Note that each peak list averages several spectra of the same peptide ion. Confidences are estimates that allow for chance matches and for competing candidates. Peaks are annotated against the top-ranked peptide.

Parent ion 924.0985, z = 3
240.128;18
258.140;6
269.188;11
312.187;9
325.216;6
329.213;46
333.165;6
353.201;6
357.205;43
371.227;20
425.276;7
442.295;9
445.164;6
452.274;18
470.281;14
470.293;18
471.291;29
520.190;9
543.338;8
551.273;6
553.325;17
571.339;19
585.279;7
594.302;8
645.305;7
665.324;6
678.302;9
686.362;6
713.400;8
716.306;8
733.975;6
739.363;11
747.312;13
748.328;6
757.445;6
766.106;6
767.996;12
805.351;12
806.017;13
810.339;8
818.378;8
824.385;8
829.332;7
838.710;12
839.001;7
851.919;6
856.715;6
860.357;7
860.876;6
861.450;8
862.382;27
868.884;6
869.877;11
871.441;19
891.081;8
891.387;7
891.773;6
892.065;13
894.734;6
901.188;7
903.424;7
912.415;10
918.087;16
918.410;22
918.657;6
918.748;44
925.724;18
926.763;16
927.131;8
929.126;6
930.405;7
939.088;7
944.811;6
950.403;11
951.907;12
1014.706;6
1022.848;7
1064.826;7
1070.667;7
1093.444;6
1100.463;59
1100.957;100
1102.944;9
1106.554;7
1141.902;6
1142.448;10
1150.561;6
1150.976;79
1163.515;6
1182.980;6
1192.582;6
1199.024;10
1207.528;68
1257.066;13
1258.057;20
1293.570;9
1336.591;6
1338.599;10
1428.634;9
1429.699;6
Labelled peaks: y14++ = 868.884; y15++ = 950.403; y18++ = 1100.463; y19++ = 1150.976; y20++ = 1207.528; y21++ = 1257.066; b3 = 258.140; b4 = 357.205; b5 = 470.293; b6 = 571.339; b7 = 686.362; b9 = 871.441; y14-NH3++ = 860.357; y19-NH3++ = 1142.448; y20-NH3++ = 1199.024; b3-H2O = 240.128; b5-H2O = 452.274; b6-H2O = 553.325; a4 = 329.213; a5 = 442.295; a6 = 543.338; precursor-H2O+++ = 918.087; precursor-NH3+++ = 918.410; internal-SAVL = 371.227; precursor-NH3+++ M+1 = 918.748; y18++ M+1 = 1100.957
Best candidate: VSAVLTN(+0.98)GQYMLNLDC(+57.02)DHYINNSK
Certainty: fair
Next best: VSAVLTNGQYMLNLDC(+57.02)DHYIN(+0.98)NSK (speculative); VSAVLTNGQYMLNLDC(+57.02)DHYINN(+0.98)SK (speculative)

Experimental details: Species: Zea mays. Acquired with CID fragmentation.